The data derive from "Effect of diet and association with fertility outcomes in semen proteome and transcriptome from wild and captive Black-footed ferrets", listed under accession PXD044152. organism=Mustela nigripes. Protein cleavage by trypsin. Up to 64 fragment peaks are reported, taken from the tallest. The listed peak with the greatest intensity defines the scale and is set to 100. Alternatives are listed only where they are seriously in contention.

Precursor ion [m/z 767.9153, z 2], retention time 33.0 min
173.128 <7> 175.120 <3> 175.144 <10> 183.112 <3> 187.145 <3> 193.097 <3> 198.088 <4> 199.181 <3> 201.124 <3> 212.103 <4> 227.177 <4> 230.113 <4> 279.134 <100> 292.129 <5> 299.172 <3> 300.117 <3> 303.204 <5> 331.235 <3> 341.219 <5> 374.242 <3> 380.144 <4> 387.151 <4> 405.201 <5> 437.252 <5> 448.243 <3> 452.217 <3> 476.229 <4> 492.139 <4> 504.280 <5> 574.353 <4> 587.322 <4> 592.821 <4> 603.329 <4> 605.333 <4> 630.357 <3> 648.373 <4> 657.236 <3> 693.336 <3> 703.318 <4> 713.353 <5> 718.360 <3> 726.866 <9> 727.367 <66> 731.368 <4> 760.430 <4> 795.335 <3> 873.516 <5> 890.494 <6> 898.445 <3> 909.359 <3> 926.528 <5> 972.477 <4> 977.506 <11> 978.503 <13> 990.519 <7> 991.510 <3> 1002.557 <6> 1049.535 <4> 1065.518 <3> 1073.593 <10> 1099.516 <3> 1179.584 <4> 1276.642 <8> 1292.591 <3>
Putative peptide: LGYQAELWKDALK
Confidence: good
Also possible: nothing close
Chemical formula: C72H111N17O20; Calculated monoisotopic mass: 1533.8191 Da; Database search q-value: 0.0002; Residues the ladder does not order: L1-Q4, K9-D10, A11-K13
Annotation:
173.128 <7>(n/a) 175.120 <3>(n/a) 175.144 <10>(n/a) 183.112 <3>(n/a) 187.145 <3>(n/a) 193.097 <3>(n/a) 198.088 <4>(n/a) 199.181 <3>(n/a) 201.124 <3>(n/a) 212.103 <4>(n/a) 227.177 <4>(n/a) 230.113 <4>(n/a) 279.134 <100>(n/a) 292.129 <5>(n/a) 299.172 <3>(n/a) 300.117 <3>(n/a) 303.204 <5>(n/a) 331.235 <3>(y3) 341.219 <5>(n/a) 374.242 <3>(n/a) 380.144 <4>(n/a) 387.151 <4>(n/a) 405.201 <5>(n/a) 437.252 <5>(n/a) 448.243 <3>(n/a) 452.217 <3>(n/a) 476.229 <4>(n/a) 492.139 <4>(n/a) 504.280 <5>(n/a) 574.353 <4>(y5) 587.322 <4>(n/a) 592.821 <4>(y10-NH3++) 603.329 <4>(n/a) 605.333 <4>(n/a) 630.357 <3>(n/a) 648.373 <4>(n/a) 657.236 <3>(n/a) 693.336 <3>(n/a) 703.318 <4>(n/a) 713.353 <5>(n/a) 718.360 <3>(n/a) 726.866 <9>(n/a) 727.367 <66>(n/a) 731.368 <4>(n/a) 760.430 <4>(y6) 795.335 <3>(n/a) 873.516 <5>(y7) 890.494 <6>(n/a) 898.445 <3>(n/a) 909.359 <3>(n/a) 926.528 <5>(n/a) 972.477 <4>(n/a) 977.506 <11>(n/a) 978.503 <13>(n/a) 990.519 <7>(n/a) 991.510 <3>(n/a) 1002.557 <6>(y8) 1049.535 <4>(n/a) 1065.518 <3>(n/a) 1073.593 <10>(y9) 1099.516 <3>(n/a) 1179.584 <4>(n/a) 1276.642 <8>(n/a) 1292.591 <3>(n/a)